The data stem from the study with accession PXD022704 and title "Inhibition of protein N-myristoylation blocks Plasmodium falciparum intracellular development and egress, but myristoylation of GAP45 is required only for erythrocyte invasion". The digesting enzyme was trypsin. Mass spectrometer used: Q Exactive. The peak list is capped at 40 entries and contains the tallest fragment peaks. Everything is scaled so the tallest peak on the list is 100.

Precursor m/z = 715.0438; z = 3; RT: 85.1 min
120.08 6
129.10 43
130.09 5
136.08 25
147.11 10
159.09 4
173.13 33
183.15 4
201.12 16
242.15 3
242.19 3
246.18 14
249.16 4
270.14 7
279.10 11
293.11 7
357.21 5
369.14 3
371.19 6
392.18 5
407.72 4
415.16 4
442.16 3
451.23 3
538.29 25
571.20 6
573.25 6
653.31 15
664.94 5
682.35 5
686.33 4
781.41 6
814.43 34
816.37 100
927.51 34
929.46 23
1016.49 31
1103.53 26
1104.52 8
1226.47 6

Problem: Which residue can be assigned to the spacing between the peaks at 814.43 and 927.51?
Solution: The step is 113.08; leucine or isoleucine (L/I) has residue mass 113.08 and matches it.

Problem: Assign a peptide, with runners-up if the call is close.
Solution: IKVSEQELLSSIYDYEVK (99%)

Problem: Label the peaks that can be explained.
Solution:
816.37: y(6)
129.10: y(1)-H2O
814.43: b(7)
927.51: b(8)
173.13: internal LS-CO
1016.49: y(8)
1103.53: y(9)
538.29: y(4)
136.08: imm Y
929.46: y(7)
201.12: internal LS
653.31: y(5)
246.18: y(2)
279.10: internal YD
147.11: y(1)
293.11: internal YE
571.20: internal YDYE
371.19: internal QEL
392.18: internal IYD
357.21: y(3)-H2O
130.09: y(1)-NH3
407.72: b(7)²⁺
442.16: internal YDY
242.19: b(2)

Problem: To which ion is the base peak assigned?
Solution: You are looking at y(6) at m/z 816.37, which corresponds to the last 6 residues (YDYEVK), charge 1+.